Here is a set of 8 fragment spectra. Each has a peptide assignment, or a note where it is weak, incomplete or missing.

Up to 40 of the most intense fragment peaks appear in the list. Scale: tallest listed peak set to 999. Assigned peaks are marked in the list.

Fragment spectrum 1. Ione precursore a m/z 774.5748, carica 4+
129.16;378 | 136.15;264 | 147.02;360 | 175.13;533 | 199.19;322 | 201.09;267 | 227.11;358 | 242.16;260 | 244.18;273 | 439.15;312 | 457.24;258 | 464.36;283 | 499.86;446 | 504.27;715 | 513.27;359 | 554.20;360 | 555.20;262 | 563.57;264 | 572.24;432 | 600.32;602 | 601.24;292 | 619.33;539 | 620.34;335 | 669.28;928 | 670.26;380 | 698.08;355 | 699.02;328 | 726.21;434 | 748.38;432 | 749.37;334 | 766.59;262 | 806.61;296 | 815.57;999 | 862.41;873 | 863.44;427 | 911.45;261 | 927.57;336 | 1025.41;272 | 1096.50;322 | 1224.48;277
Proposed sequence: unassigned

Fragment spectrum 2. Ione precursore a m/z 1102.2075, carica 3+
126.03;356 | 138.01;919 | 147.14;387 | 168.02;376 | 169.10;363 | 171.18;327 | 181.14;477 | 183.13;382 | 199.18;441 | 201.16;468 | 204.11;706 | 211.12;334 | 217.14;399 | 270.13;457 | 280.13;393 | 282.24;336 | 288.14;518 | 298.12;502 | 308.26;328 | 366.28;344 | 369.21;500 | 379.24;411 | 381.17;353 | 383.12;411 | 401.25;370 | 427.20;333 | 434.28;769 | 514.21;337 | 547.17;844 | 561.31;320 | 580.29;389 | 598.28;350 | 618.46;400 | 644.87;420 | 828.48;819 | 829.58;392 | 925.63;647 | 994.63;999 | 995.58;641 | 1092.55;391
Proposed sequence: unidentified

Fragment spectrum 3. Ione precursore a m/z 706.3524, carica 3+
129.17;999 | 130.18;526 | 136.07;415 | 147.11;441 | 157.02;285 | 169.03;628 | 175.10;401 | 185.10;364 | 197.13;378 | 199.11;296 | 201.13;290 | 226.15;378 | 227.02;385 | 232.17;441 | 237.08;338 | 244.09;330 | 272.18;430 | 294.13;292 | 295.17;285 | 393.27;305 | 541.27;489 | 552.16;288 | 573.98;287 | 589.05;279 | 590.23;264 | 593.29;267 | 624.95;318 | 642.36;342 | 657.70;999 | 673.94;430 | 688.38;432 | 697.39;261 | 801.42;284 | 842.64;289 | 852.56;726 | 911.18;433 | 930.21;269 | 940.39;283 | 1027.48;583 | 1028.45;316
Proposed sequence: no confident match

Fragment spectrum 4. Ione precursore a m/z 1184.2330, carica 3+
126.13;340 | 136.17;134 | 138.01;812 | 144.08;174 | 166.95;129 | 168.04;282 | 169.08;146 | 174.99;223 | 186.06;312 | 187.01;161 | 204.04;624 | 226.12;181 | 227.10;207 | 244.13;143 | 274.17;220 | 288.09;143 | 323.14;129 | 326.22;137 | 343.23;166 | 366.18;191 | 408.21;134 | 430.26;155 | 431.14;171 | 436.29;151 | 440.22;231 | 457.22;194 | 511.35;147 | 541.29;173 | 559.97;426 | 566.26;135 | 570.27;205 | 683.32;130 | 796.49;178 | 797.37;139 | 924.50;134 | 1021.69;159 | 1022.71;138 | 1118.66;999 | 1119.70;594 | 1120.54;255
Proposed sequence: no reliable match

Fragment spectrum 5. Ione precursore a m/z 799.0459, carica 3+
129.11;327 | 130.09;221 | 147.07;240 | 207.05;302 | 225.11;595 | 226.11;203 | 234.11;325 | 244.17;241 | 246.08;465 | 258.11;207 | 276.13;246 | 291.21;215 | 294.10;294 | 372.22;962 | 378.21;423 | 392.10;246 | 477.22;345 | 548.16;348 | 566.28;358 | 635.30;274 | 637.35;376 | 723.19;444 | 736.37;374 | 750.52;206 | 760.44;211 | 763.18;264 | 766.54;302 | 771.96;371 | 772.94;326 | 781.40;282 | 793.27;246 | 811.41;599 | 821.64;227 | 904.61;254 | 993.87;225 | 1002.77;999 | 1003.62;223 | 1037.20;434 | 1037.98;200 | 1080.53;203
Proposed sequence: unassigned

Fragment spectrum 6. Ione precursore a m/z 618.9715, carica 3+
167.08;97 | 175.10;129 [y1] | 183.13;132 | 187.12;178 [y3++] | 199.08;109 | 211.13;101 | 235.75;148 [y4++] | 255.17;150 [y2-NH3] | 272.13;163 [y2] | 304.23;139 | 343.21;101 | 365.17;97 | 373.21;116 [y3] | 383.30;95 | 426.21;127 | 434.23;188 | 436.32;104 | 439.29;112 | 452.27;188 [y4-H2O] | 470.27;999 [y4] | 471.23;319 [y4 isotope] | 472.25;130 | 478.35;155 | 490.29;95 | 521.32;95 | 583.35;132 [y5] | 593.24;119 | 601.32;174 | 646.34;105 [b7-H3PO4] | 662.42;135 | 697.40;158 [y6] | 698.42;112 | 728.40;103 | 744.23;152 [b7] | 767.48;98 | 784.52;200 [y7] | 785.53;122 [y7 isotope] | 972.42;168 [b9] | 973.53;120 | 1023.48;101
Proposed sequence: DPS[Phospho]PGPLIDVSNIPTPR, high, 99%

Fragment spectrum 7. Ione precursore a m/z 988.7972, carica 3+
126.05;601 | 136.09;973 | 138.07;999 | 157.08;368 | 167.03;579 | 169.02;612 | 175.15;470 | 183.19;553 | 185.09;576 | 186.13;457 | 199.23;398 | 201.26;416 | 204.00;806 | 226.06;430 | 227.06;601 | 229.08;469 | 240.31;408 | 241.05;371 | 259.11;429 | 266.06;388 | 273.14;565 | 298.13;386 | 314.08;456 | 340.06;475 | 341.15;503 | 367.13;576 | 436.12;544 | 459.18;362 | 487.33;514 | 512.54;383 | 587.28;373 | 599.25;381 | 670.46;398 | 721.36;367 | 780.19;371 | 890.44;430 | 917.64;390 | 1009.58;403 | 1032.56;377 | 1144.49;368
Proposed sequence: unassigned

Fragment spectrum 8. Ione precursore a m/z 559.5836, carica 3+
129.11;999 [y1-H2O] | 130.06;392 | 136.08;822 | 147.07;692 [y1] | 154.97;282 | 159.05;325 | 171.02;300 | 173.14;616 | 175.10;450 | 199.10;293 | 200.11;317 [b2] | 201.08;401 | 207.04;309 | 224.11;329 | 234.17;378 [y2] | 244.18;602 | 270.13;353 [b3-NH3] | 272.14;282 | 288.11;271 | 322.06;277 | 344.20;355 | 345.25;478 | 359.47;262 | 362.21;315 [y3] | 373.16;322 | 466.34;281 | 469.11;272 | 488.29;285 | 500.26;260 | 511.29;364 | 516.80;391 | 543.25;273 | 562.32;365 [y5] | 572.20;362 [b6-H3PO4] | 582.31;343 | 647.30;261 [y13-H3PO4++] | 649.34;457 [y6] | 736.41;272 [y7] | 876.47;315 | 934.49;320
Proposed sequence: AQSTDS[Phospho]LGTSSSLQSK, very low, 35%; AQSTDSLGT[Phospho]SSSLQSK, very low, 25%; AQST[Phospho]DSLGTSSSLQSK, very low, 15%; AQS[Phospho]TDSLGTSSSLQSK, very low, 10%
Positional isomers that this scan does not fully resolve.

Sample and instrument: The biological material was derived from Mus musculus. Spectra were acquired on Orbitrap Fusion Lumos. Fragment masses are of low resolution, good to about 0.5 m/z.